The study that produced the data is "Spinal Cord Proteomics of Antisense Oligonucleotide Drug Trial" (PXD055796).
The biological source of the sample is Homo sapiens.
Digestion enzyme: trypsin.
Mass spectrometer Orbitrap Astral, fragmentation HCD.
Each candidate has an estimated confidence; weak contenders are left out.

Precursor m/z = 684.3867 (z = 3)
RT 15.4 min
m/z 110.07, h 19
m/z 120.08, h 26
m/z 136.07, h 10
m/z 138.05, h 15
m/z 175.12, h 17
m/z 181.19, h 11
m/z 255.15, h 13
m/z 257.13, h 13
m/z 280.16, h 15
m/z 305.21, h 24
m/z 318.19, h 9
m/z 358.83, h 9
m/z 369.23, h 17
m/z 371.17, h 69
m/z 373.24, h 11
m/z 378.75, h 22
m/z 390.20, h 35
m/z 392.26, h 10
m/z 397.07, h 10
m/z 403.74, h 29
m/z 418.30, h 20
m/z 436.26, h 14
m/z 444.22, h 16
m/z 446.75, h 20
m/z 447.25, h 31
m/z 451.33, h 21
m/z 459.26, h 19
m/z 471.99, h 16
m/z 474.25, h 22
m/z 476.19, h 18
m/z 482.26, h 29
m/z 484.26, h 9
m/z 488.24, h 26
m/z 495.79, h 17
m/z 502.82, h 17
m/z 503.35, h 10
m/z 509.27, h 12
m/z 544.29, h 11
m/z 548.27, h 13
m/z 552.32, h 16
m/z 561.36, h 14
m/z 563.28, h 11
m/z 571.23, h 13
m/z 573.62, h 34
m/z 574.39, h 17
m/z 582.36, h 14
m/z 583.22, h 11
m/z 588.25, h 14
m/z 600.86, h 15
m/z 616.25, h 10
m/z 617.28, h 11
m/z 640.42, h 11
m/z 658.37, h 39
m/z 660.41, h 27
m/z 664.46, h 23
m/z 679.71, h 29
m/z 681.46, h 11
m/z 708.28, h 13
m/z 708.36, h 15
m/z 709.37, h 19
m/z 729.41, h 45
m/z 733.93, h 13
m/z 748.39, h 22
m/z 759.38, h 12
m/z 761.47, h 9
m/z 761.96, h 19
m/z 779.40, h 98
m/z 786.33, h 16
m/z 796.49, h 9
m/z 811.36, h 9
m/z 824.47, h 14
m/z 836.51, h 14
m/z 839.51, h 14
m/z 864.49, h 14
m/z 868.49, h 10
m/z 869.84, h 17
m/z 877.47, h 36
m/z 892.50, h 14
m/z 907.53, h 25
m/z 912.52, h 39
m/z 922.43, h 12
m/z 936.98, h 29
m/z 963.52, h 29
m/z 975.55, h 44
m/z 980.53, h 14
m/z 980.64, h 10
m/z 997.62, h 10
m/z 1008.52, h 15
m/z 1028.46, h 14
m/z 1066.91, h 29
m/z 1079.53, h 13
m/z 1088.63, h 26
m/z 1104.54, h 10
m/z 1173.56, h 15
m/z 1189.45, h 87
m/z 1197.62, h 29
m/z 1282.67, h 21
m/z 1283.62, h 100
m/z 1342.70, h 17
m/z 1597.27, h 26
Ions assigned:
175.12  y(1) +R
658.37  y(5)
729.41  y(6) +A
975.55  y(8) +VF
1088.63  y(9) +I
708.36  b(4)
779.40  b(5) +A
892.50  b(6) +L
963.52  b(7) +A
544.29  y(4)-NH3
864.49  a(6)
120.08  imm. F
305.21  tag ion
Best match: (+304.21)-MSANALAIVFAPC(+57.02)ILR
Posterior probability: 0.99
Monoisotopic mass: 2050.1392 Da; Intensity explained: 19%; Bond coverage: 8 of 15; Source protein: Unconventional myosin-IXa (MYO9A, B2RTY4); Location: 2204-2219; Species: Homo sapiens; Observed mass: 2050.138 Da